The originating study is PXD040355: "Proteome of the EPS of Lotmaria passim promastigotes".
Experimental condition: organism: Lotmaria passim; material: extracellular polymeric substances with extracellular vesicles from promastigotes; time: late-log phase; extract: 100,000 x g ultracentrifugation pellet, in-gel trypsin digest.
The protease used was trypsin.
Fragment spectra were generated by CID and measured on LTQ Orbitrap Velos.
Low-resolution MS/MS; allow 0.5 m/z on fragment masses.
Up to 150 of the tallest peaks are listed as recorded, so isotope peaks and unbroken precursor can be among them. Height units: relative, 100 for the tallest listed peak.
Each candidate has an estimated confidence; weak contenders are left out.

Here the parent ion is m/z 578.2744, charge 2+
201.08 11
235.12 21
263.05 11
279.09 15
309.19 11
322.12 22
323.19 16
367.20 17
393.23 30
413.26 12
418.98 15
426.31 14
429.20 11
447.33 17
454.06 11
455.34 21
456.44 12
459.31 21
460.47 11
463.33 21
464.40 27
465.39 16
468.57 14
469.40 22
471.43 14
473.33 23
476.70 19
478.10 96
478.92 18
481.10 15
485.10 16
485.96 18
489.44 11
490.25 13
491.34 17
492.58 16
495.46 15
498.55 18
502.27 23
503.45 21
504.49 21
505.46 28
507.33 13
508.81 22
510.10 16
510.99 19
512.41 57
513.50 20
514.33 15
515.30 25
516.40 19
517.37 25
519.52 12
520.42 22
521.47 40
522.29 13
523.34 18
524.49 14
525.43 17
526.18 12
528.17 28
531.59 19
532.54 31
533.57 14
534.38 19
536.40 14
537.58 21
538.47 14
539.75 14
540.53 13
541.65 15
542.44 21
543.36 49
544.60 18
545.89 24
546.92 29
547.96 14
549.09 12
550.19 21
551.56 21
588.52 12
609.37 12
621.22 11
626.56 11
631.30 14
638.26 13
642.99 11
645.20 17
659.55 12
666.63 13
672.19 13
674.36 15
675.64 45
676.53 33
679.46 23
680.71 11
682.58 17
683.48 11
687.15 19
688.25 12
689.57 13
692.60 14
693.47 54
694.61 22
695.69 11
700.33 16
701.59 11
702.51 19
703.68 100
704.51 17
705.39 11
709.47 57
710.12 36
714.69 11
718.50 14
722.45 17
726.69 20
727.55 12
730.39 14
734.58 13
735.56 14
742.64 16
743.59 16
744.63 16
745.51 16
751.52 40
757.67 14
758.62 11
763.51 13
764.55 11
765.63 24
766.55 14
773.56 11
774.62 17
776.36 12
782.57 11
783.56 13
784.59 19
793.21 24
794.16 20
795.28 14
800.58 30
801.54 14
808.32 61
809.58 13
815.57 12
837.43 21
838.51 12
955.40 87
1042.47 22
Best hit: LSFDDNAAFR
How sure: confident, 98%
PTMs: none
Elemental formula: C51H74N14O17
Precursor error: -1.2 ppm
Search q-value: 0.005
Order taken from the database: D5-A7, F9-R10
Explained peaks: 201.08: b2; 322.12: y2; 393.23: y3; 478.10: y8++; 693.47: y6; 694.61: y6 isotope; 808.32: y7; 955.40: y8; 1042.47: y9